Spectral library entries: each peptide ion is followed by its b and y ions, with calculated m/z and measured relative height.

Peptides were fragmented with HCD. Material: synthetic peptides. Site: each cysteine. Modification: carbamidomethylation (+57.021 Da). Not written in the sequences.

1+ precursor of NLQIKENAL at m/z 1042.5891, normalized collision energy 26
<pre>
x=228.134 h=100 ion=b2
x=356.193 h=759 ion=b3
x=469.277 h=689 ion=b4
x=574.320 h=719 ion=y5
x=597.372 h=130 ion=b5
x=687.404 h=470 ion=y6
x=726.414 h=639 ion=b6
x=815.462 h=210 ion=y7
x=840.457 h=509 ion=b7
x=911.495 h=999 ion=b8
</pre>

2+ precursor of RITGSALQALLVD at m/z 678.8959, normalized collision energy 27
<pre>
x=233.113 h=150 ion=y2
x=346.197 h=40 ion=y3
x=350.211 h=40 ion=b7^2
x=414.240 h=220 ion=b8^2
x=449.759 h=999 ion=b9^2
x=506.301 h=679 ion=b10^2
x=562.843 h=210 ion=b11^2
x=586.331 h=20 ion=b6
x=612.377 h=20 ion=b12^2
x=699.415 h=30 ion=b7
x=827.473 h=60 ion=b8
x=898.510 h=260 ion=b9
x=1011.595 h=280 ion=b10
x=1124.679 h=180 ion=b11
</pre>

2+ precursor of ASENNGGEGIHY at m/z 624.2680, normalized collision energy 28
<pre>
x=159.076 h=250 ion=b2
x=182.081 h=100 ion=y1
x=288.119 h=50 ion=b3
x=319.140 h=749 ion=y2
x=402.162 h=110 ion=b4
x=423.691 h=30 ion=y8^2
x=432.224 h=70 ion=y3
x=480.712 h=100 ion=y9^2
x=489.246 h=569 ion=y4
x=516.205 h=140 ion=b5
x=533.731 h=40 ion=b11^2
x=545.233 h=90 ion=y10^2
x=573.226 h=30 ion=b6
x=588.749 h=120 ion=y11^2
x=618.288 h=180 ion=y5
x=675.310 h=440 ion=y6
x=732.331 h=999 ion=y7
x=846.374 h=599 ion=y8
x=929.396 h=20 ion=b10
x=960.417 h=689 ion=y9
x=1089.460 h=210 ion=y10
x=1176.492 h=50 ion=y11
</pre>

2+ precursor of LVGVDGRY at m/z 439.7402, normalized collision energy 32
<pre>
x=182.081 h=10 ion=y1
x=213.160 h=120 ion=b2
x=270.181 h=50 ion=b3
x=395.204 h=320 ion=y3
x=510.231 h=130 ion=y4
x=609.299 h=40 ion=y5
x=666.321 h=999 ion=y6
x=765.389 h=130 ion=y7
</pre>

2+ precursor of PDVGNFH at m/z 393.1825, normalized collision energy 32
<pre>
x=156.077 h=999 ion=y1
x=213.087 h=480 ion=b2
x=303.145 h=270 ion=y2
x=312.155 h=30 ion=b3
x=417.188 h=50 ion=y3
x=474.210 h=230 ion=y4
x=483.220 h=40 ion=b5
x=573.278 h=170 ion=y5
x=688.305 h=200 ion=y6
</pre>